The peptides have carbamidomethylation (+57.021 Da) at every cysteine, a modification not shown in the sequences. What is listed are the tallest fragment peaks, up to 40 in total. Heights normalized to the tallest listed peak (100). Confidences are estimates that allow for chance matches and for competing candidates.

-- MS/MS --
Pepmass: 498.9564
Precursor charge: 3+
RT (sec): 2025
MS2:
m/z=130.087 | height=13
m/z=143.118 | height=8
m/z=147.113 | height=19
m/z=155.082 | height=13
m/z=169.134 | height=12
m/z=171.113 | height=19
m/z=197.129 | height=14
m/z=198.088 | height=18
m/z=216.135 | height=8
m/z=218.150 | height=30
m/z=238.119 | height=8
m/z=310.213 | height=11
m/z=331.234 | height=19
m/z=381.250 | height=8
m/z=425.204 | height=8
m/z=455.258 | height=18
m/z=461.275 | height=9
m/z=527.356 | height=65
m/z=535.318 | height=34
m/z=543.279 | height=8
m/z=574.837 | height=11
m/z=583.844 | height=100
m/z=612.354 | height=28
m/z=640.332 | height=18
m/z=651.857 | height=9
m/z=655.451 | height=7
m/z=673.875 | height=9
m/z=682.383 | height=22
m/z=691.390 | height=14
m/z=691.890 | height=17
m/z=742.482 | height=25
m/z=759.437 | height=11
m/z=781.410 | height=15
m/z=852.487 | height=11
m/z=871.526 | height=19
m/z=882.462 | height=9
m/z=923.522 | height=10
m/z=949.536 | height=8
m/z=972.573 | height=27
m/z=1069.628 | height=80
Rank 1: IGTGPPTESKPVIAK
Assignment confidence: almost certain
Also possible: none
Modifications: none
Formula: C67H115N17O21
Theoretical neutral mass: 1493.8453 Da
Mass error: +1.4 ppm
Bond coverage: 13 of 14
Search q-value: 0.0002
From protein: Titin (Ttn, A2ASS6)
Position in protein: 20165-20179
Precursor neutral mass: 1493.847 Da
Order not shown by the fragments: P11-V12
Interpreted peaks:
- 130.087: y1-NH3
- 143.118: a2
- 147.113: y1
- 155.082: internal-GP
- 169.134: internal-PV-CO
- 171.113: b2
- 197.129: internal-PV
- 216.135: internal-SK
- 218.150: y2
- 310.213: internal-PVI
- 331.234: y3
- 381.250: internal-PVIA
- 425.204: internal-PPTE
- 527.356: y5
- 535.318: y10^2
- 543.279: internal-PTESK
- 574.837: y11-H2O^2
- 583.844: y11^2
- 612.354: y12^2
- 640.332: internal-PPTESK
- 655.451: y6
- 682.383: y14-H2O^2
- 691.390: y14^2
- 691.890: y14^2 isotope
- 742.482: y7
- 871.526: y8
- 972.573: y9
- 1069.628: y10

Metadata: The specimen is from Mus musculus. The sample: material: soleus muscle fiber sarcoplasm, laser-microdissected; extract: tryptic digest. Digestion enzyme: trypsin. Instrument = Q Exactive.